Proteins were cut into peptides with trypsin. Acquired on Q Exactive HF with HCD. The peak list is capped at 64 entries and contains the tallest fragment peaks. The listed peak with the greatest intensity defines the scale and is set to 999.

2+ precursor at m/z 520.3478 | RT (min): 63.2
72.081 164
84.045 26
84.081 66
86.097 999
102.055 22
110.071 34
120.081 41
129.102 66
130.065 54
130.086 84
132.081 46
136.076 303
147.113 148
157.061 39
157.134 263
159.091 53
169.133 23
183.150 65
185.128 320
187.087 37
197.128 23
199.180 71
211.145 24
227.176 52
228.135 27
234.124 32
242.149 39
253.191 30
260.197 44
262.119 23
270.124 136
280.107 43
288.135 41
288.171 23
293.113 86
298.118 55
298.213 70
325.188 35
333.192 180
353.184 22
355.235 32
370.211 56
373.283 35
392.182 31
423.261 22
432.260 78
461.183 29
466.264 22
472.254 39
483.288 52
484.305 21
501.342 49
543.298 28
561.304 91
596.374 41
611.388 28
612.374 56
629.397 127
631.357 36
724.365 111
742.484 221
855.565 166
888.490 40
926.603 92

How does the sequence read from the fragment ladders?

Neutral mass 1038.681 Da (precursor m/z 520.3478, 2+).

The y-ion series, read from the C-terminus, with a start of 19.018 (water plus a proton):
y1 147.113: +128.095 = K
y2 260.197: +113.084 = L/I
y3 373.283: +113.086 = L/I
y4 501.342: +128.059 = Q
y5 629.397: +128.055 = Q
y6 742.484: +113.087 = L/I
y7 855.565: +113.081 = L/I
y8 926.603: +71.038 = A
Difference between MH+ and the last y ion: 113.09 = L/I

b ladder as read from the N-terminus, with a proton (1.007) as the base:
b2 185.128: +184.121 = a gap that could be A + L/I
b3 298.213: +113.085 = L/I

Matched peptide: IAILQQLLK. Calculated mass: 1038.680 Da. The ladders do not distinguish L from I.

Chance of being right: 99%
Labelled peaks: imm Q-NH3 84.045 | imm K-NH3 84.081 | imm L/I 86.097 | y1-H2O 129.102 | y1-NH3 130.086 | y1 147.113 | a2 157.134 | b2 185.128 | internal IL-CO 199.180 | internal IL 227.176 | internal LQ 242.149 | y2 260.197 | b3 298.213 | internal ILQ 355.235 | internal LQQ 370.211 | y3 373.283 | y4 501.342 | y5-NH3 612.374 | y5 629.397 | y6 742.484 | y7 855.565 | y8 926.603